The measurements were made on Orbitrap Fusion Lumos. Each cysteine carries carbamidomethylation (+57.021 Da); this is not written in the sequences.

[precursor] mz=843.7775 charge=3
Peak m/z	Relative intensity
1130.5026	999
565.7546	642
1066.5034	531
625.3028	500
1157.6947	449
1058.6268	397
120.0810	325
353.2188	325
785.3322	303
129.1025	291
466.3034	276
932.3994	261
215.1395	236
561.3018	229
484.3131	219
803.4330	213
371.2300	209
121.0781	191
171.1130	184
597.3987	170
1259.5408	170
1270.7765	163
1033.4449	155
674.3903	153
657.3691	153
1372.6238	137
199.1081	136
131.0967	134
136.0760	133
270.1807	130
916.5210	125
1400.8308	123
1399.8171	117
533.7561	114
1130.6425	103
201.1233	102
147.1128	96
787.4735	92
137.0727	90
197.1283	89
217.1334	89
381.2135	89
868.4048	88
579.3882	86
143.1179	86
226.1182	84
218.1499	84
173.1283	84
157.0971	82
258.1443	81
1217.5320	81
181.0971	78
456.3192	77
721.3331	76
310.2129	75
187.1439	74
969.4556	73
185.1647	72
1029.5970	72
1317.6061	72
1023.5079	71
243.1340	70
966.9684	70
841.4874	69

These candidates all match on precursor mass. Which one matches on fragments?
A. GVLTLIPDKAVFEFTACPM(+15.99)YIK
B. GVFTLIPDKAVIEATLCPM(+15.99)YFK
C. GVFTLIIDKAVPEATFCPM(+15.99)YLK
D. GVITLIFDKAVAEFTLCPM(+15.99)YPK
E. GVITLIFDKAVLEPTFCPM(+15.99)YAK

Candidate E.

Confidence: confident, 99%
Peak labels:
F immonium	120.0810
a2	129.1025
Y immonium	136.0760
AV-CO internal	143.1179
y1	147.1128
b2	157.0971
AV internal	171.1130
PT-H2O internal	181.0971
IT-CO internal	187.1439
IT-H2O internal	197.1283
PT internal	199.1081
y2-NH3	201.1233
IT internal	215.1395
y2	218.1499
LE internal	243.1340
b3	270.1807
b4-H2O	353.2188
b4	371.2300
y3	381.2135
a5	456.3192
b5-H2O	466.3034
b5	484.3131
y9-CH4SO(2+)	533.7561
y5-CH4SO	561.3018
y9(2+)	565.7546
b6-H2O	579.3882
b6	597.3987
y5	625.3028
y6-CH4SO	721.3331
y6	785.3322
b8-H2O	841.4874
y7-CH4SO	868.4048
y7	932.3994
y16(2+)	966.9684
y8-CH4SO	969.4556
y17(2+)	1023.5079
y8	1033.4449
b10	1058.6268
y9-CH4SO	1066.5034
y9	1130.5026
b11	1157.6947
y10	1259.5408
b12	1270.7765
y11	1372.6238
b13	1399.8171
b13 iso1	1400.8308